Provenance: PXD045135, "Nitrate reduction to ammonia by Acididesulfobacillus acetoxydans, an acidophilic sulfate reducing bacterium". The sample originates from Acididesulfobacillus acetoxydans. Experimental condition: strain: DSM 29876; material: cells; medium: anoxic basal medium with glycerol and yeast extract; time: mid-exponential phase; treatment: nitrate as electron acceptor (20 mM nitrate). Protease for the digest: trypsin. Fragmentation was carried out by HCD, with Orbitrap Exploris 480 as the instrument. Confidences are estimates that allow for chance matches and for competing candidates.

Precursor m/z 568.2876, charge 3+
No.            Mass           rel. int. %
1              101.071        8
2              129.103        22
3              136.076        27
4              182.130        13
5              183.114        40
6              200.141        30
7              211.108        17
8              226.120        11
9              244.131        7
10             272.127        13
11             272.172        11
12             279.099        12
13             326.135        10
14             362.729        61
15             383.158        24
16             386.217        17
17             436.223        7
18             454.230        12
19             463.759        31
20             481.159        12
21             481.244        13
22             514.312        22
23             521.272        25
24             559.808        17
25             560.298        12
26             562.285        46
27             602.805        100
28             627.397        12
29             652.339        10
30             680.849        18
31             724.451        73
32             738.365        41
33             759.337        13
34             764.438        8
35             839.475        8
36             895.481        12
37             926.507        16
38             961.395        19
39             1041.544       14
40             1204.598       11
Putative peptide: QVDGVYDSDPLKNPR - 0.99
Molecular formula: C73H115N21O26 | Theoretical neutral mass: 1701.8322 Da | Precursor mass error: +5.1 ppm | Matched intensity: 82% | Cleavages seen: 12 of 14 | Protein: Uridylate kinase (pyrH, A0A8S0VY35) | Location: 163-177 | Order not shown by the fragments: Q1-V2, P14-R15
Explained peaks: [(602.805, "y10++"), (724.451, "y6"), (362.729, "y6++"), (562.285, "precursor-H2O+++"), (738.365, "y13++"), (463.759, "y8++"), (200.141, "a2"), (136.076, "immonium Y"), (521.272, "y9++"), (383.158, "b4-NH3"), (514.312, "y4"), (961.395, "b9-H2O"), (680.849, "y12++"), (386.217, "y3"), (211.108, "b2-NH3"), (926.507, "y8"), (1041.544, "y9"), (759.337, "b7-H2O"), (272.127, "internal VDG"), (481.244, "b5-H2O"), (627.397, "y5"), (279.099, "internal YD"), (481.159, "internal YDSD"), (272.172, "y2"), (1204.598, "y10"), (326.135, "b3-NH3"), (652.339, "y11++"), (839.475, "y7"), (101.071, "a1")]